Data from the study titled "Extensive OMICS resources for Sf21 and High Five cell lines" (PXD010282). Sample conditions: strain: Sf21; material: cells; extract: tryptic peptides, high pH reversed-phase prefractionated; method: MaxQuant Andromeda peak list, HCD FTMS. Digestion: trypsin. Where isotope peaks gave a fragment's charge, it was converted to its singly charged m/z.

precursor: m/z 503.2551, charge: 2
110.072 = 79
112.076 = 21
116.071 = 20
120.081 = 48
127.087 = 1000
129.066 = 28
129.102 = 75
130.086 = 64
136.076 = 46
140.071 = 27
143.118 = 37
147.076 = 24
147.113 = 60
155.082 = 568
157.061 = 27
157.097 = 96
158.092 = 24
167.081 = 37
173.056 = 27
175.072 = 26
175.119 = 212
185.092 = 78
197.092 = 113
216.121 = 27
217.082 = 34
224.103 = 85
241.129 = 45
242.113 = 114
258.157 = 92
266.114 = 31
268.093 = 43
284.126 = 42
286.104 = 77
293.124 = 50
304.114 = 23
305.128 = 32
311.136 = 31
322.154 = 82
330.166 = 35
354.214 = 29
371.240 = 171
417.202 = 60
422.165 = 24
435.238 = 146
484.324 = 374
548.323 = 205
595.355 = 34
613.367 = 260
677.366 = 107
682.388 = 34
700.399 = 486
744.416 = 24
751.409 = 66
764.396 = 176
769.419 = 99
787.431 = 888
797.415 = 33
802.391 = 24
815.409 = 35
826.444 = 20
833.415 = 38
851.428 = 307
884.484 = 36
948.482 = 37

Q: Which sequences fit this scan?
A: GPSSELIM[+15.9949]R
Certainty: 0.99

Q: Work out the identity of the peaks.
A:
ion	m/z
a2	127.087
int(SS-CO)	147.076
b2	155.082
int(SS-H2O)	157.061
int(PS-CO)	157.097
y1-NH3	158.092
int(PS-H2O)	167.081
int(SS)	175.072
y1	175.119
int(PS)	185.092
int(SE)	217.082
b3-H2O	224.103
b3	242.113
y2-CH4SO	258.157
int(SSE-H2O)	286.104
int(SSE)	304.114
y2-NH3	305.128
b4-H2O	311.136
y2	322.154
int(SEL)	330.166
y3-CH4SO	371.240
y3	435.238
y4-CH4SO	484.324
y4	548.323
y5-CH4SO	613.367
y5	677.366
y6-CH4SO	700.399
y6	764.396
y7-CH4SO	787.431
y7-H2O	833.415
y7	851.428
y8-CH4SO	884.484
y8	948.482

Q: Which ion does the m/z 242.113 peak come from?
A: The ion b3 gives the peak at m/z 242.113; it corresponds to the first 3 residues (GPS), charge 1+.

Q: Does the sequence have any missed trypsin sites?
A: No missed sites.

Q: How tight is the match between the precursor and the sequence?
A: Calculation gives m/z 503.2553, hence an error of -0.4 ppm.

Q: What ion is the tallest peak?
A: m/z 127.087: a2, the first 2 residues (GP), charge 1+, minus CO.